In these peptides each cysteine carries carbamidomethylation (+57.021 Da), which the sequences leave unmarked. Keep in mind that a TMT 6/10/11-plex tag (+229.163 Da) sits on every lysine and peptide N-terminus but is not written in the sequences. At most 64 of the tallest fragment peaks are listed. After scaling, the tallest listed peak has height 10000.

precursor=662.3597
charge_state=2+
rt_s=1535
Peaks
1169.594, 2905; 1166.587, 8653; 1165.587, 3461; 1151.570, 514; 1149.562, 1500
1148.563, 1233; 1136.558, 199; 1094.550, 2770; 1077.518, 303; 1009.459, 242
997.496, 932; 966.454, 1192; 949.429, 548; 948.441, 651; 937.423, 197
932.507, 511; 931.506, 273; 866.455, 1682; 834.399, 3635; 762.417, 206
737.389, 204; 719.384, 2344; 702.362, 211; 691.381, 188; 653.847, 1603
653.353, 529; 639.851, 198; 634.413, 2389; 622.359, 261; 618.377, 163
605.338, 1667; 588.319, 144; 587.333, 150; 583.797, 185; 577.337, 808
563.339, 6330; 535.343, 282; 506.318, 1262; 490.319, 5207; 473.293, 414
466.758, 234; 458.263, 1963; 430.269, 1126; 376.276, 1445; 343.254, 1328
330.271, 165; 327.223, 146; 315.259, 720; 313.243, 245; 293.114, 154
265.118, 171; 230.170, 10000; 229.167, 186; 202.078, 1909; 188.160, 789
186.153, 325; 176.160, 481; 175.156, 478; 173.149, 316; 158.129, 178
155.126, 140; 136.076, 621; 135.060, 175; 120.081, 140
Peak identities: 376.28 is y1; 490.32 is y2; 866.46 is y5; 997.50 is y6; 327.22 is b1; 458.26 is b2; 605.34 is b3; 834.40 is b5; 948.44 is b6; 473.29 is y2-17; 587.33 is y3-18; 588.32 is y3-17; 702.36 is y4-17; 430.27 is a2; 577.34 is a3; 653.35 is p-18^2+; 653.85 is p-17^2+; 120.08 is imm F; 230.17 is tag ion
Proposed peptides:
#1 PMFNDNK: 0.99
PTMs: only the fixed ones
Molecular formula: C53[13C]8H96N12[15N]2O16S
Calculated monoisotopic mass: 1322.7059 Da
Error: -0.8 ppm
Intensity explained: 41%
Precursor neutral mass: 1322.705 Da
Residues whose order the peaks leave open: N4-D5

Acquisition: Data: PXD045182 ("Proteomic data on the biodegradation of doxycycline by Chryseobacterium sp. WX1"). Sample from Chryseobacterium sp. P567. Peptides were generated by digestion with trypsin. Fragment spectra were generated by HCD and measured on Orbitrap Exploris 480.